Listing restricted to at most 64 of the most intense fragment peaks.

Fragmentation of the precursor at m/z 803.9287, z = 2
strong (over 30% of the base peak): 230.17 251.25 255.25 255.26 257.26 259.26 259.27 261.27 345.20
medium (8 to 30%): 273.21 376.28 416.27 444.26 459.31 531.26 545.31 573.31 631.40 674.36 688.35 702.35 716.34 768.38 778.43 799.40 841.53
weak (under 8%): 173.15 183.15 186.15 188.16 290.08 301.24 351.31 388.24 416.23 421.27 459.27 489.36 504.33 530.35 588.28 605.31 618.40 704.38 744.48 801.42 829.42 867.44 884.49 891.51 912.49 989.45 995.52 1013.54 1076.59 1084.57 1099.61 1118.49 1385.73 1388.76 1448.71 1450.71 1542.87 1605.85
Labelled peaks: 376.28 -> y1, 489.36 -> y2, 618.40 -> y3, 778.43 -> y4, 891.51 -> y5, 1076.59 -> y7, 345.20 -> b1, 416.23 -> b2, 531.26 -> b3, 588.28 -> b4, 716.34 -> b5, 829.42 -> b6, 989.45 -> b7, 1118.49 -> b8, 388.24 -> a2, 688.35 -> a5, 230.17 -> tag ion
First choice: (tmt)-DADGQIC(cam)ELK(tmt)
P(correct): 0.99
Modifications: a TMT 6/10/11-plex tag on the N-terminus, carbamidomethylation on C7 and a TMT 6/10/11-plex tag on K10 | Molecular formula: C62[13C]8H117N15[15N]2O23S | Monoisotopic mass: 1605.8438 Da | Bond coverage: 9 of 9 | From protein: Mesencephalic astrocyte-derived neurotrophic factor homolog (MGAL_10B080209, A0A8B6DAP3) | Order not shown by the fragments: none

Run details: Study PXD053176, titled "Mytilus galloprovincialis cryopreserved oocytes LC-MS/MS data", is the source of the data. Material from Mytilus galloprovincialis was analysed. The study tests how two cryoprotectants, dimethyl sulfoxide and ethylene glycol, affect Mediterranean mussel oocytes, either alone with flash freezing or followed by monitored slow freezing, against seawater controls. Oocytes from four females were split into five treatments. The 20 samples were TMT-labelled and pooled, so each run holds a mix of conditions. Sample conditions: material: oocytes; multiplexed conditions: seawater control, DMSO 1.5 M, ethylene glycol 1.5 M, each cryoprotectant with flash freezing or monitored slow freezing; fraction: 3. The protease used was trypsin. The spectra were recorded on LTQ Orbitrap Elite.